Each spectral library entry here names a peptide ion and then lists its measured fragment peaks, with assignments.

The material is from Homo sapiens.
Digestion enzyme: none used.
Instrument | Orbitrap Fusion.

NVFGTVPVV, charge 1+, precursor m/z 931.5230
142.55	3.2
152.82	4.0
155.12	4.5
169.10	5.3
169.13	31.5 int. VP-CO
173.48	47.2
186.12	61.6 a2
197.13	45.5 int. VP
205.10	7.8 int. FG
214.12	100.0 b2
217.15	7.2 y2
227.44	4.1
239.95	5.6
240.13	6.1
240.17	8.3
243.69	5.3
259.14	7.4
259.50	4.4
262.12	6.2
268.17	29.0
276.02	4.6
288.13	69.9 int. FGT-H2O
297.15	7.5
306.14	16.3 int. FGT
313.19	12.9
314.21	64.2 y3
316.17	6.8
333.19	5.3 a3
342.18	10.2
343.18	4.9
354.18	11.7
359.21	20.2
361.19	43.1 b3
387.20	37.0
397.19	16.7
402.17	5.5
413.22	5.3
413.28	9.4 y4
415.20	7.3
415.23	16.8
418.21	11.6 b4
424.15	5.9
438.15	5.7
453.25	6.1
456.22	12.1
458.20	7.6
473.25	10.6
474.23	13.4
484.22	29.5
491.26	10.4 a5
501.25	86.2 b5-H2O
502.23	13.7 b5-NH3
506.72	6.1
512.21	6.9
519.26	29.0 b5
555.29	26.0
565.27	6.0
572.32	14.0
573.30	11.4
583.28	12.0
600.31	22.3 b6-H2O
618.33	15.6 b6
ID confidence: near certain, 99%